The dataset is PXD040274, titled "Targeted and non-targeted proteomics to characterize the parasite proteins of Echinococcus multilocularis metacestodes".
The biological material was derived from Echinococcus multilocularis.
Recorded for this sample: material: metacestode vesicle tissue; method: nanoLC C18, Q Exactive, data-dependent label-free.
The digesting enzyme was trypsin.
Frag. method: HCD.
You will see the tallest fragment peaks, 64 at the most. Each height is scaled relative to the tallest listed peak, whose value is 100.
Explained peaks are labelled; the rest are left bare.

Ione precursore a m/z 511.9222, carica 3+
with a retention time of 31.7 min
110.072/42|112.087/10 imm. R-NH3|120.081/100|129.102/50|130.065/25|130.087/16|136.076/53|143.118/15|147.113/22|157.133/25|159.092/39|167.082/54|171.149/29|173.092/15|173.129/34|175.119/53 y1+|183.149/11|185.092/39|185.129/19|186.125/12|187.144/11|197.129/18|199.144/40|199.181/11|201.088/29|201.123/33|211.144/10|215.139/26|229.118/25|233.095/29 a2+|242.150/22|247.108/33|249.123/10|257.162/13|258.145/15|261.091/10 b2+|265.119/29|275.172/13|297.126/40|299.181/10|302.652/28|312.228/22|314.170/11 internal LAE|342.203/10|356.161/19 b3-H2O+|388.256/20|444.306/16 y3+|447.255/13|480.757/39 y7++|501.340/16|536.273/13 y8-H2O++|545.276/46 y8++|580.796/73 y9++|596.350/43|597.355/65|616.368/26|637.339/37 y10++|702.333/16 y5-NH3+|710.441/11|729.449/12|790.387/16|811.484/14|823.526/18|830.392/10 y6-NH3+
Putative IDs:
#1 EMLAELQC[Carbamidomethyl]DLRR [very strong, 99%]
Monoisotopic mass: 1532.7439 Da
Precursor mass error: +0.5 ppm
Share of listed intensity explained: 23%
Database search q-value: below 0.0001
Protein match: Calcium uniporter protein (A0A068Y265)
Position in protein: 286-297
Species: Echinococcus multilocularis
Precursor neutral mass: 1532.745 Da
Stretches of unproven order: E1-M2, L6-D9, L10-R11
Likely co-fragmented peptide: EYLDILQK, 2+, precursor 511.28. Ions: y1+ 147.113, y2+ 275.172, y3+ 388.256, y4+ 501.340, y5+ 616.368, y6+ 729.449